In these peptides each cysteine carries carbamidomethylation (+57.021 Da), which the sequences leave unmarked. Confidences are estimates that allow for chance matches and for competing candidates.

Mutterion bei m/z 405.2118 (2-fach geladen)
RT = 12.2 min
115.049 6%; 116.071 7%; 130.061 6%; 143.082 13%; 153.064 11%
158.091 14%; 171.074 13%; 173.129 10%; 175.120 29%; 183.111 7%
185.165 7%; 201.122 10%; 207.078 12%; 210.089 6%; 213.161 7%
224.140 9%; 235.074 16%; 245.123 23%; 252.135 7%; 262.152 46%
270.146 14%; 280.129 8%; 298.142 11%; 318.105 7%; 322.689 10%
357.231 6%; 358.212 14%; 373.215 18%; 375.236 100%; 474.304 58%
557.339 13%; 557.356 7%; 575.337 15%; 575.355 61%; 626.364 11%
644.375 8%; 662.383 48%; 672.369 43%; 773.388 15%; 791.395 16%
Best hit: M[Oxidation]STVLSR
Probability: 99%
Mods: oxidation on M1 | Formula: C32H60N10O12S | Theoretical neutral mass: 808.4113 Da | Precursor mass error: -2.8 ppm | Bond coverage: 6 of 6 | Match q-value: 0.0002 | Neutral mass: 808.409 Da | Order not shown by the fragments: none
Ion assignments:
158.091: y1-NH3
173.129: internal TV-CO
175.120: y1
185.165: internal VL-CO
201.122: internal TV
207.078: a2
213.161: internal VL
235.074: b2
245.123: y2-NH3
262.152: y2
322.689: y6-H2O(2+)
358.212: y3-NH3
373.215: prec-CH4SO(2+)
375.236: y3
474.304: y4
557.339: y5-H2O
575.355: y5
644.375: y6-H2O
662.383: y6

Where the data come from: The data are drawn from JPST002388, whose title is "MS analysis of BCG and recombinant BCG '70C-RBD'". Sample details: organism: Mycobacterium bovis BCG; medium: Sauton medium; extract: SDS-PAGE gel band, in-gel trypsin digest. The enzyme used for digestion was trypsin. Mass spectrometer: TripleTOF 5600.